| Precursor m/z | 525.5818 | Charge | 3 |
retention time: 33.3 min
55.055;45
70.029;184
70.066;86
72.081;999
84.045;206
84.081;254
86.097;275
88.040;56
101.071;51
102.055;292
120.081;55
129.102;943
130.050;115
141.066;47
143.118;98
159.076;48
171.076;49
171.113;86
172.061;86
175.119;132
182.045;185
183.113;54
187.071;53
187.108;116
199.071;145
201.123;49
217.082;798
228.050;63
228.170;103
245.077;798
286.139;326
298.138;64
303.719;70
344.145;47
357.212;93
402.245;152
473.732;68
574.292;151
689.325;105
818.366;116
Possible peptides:
1) N[+0.9840]EVADVKEDGDNIR 95%
Modified residues: deamidation on N1
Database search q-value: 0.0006
Precursor neutral mass: 1573.724 Da
Order not shown by the fragments: N1-E2, A4-V6, G10-D11, N12-I13
Labelled peaks:
| m/z | ion |
|---|---|
| 72.08 | immonium V |
| 84.05 | immonium E-H2O |
| 84.08 | immonium K-NH3 |
| 86.10 | immonium L/I |
| 88.04 | a1 |
| 102.06 | immonium E |
| 143.12 | internal VA-CO |
| 159.08 | internal AD-CO |
| 171.11 | internal VA |
| 175.12 | y1 |
| 187.07 | internal AD |
| 217.08 | a2 |
| 228.05 | b2-NH3 |
| 228.17 | internal VK |
| 245.08 | b2 |
| 286.14 | internal VAD |
| 344.15 | b3 |
| 357.21 | internal VKE |
| 402.25 | y3 |
| 473.73 | y8(2+) |
| 574.29 | y5 |
| 689.33 | y6 |
| 818.37 | y7 |

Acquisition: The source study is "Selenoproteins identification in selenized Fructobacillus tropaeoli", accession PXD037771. Organism of origin: Fructobacillus tropaeoli. The sample: strain: CRL 2034; material: cell-free extract; medium: MRSf; time: 24 h growth; extract: size-exclusion chromatography selenium peak fraction, trypsin digest. The digest was prepared with trypsin. Setup: Q Exactive HF, HCD.